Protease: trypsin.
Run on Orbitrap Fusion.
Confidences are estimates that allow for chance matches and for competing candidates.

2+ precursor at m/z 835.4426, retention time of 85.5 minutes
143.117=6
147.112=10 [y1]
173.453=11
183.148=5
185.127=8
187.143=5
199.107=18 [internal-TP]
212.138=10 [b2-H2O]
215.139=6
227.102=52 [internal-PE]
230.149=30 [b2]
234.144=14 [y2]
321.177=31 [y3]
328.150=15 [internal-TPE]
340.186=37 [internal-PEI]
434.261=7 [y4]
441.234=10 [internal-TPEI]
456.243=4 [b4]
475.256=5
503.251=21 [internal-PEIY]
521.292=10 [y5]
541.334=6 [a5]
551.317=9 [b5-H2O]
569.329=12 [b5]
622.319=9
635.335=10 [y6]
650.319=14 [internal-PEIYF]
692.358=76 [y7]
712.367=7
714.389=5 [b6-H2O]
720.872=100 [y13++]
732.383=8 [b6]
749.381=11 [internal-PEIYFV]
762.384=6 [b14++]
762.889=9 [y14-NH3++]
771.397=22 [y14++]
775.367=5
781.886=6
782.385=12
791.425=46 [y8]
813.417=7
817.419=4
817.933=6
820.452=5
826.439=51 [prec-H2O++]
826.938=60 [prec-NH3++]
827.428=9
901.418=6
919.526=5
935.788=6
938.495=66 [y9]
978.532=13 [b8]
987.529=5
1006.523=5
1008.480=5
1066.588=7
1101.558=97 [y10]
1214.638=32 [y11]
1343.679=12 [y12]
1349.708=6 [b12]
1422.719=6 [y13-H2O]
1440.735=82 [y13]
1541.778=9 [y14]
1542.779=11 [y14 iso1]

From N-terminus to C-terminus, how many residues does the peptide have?
The peptide is 15 residues long.

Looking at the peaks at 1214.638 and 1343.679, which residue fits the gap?
The match is glutamate (E): gap 129.041, residue mass 129.043.

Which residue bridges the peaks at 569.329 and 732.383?
They sit 163.054 apart, and that matches tyrosine (Y) (residue mass 163.063).

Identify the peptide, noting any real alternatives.
KTPEIYFVGNSISSK 99%

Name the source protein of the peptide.
Glucose-6-phosphate isomerase (pgi, A0ABV2FXC2, Enterocloster citroniae), residues 110 to 124; number of other genes with the same peptide: 2.

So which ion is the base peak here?
Peak at m/z 720.872, assigned y13++: the last 13 residues (PEIYFVGNSISSK), charge 2+.